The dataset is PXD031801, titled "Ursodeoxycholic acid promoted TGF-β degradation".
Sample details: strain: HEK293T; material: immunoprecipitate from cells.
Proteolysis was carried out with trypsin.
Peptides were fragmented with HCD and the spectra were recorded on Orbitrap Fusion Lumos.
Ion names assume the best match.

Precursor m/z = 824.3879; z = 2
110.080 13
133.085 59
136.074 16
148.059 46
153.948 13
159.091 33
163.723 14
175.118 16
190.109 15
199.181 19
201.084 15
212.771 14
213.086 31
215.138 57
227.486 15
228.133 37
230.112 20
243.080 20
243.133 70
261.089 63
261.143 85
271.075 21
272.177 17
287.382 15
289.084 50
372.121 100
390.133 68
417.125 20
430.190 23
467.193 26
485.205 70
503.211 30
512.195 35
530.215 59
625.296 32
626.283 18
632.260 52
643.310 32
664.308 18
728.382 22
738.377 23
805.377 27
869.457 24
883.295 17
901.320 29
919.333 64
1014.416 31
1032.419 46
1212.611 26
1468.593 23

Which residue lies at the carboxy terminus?
E, that is, glutamate.

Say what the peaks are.
mz,ion
148.059,y1 +E
261.143,y2 +I
289.084,b2 +[+26.0157]-DM[+15.9949]
390.133,b3 +T
503.211,b4 +L
632.260,b5 +E
919.333,b8 +GDD
1032.419,b9 +L
243.133,y2-H2O
271.075,b2-H2O
372.121,b3-H2O
485.205,b4-H2O
901.320,b8-H2O
1014.416,b9-H2O
261.089,a2
215.138,internal-TL
417.125,internal-EGDD

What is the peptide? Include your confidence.
1. [+26.0157]-DM[+15.9949]TLEGDDLILEIE, high, 90%

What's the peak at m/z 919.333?
It is b8 at m/z 919.333: the first 8 residues (DMTLEGDD), charge 1+.

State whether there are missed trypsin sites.
It has none.